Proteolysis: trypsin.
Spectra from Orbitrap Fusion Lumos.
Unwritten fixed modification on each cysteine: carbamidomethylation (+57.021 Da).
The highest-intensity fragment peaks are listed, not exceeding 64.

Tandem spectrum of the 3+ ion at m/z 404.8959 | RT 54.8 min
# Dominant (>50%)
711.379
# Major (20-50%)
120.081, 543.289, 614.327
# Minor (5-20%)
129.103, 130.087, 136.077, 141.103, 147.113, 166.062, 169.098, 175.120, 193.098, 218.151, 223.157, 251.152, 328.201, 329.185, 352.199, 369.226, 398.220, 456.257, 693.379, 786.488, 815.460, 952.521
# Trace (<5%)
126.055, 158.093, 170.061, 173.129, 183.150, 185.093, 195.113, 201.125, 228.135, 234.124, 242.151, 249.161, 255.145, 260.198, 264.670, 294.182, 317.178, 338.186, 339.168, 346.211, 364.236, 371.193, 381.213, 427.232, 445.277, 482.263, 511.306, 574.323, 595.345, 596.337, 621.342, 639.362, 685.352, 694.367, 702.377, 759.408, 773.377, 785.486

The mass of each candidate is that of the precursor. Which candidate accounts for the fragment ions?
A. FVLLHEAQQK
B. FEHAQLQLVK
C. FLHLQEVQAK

The answer is C.

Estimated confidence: confident, 99%
What each peak is:
147.113 → y1
218.151 → y2
346.211 → y3
445.277 → y4
574.323 → y5
702.377 → y6
815.460 → y7
952.521 → y8
398.220 → b3
511.306 → b4
639.362 → b5
129.103 → y1-H2O
130.087 → y1-NH3
201.125 → y2-NH3
328.201 → y3-H2O
329.185 → y3-NH3
685.352 → y6-NH3
621.342 → b5-H2O
364.236 → int(LHL)
371.193 → int(LQE)
120.081 → Imm-F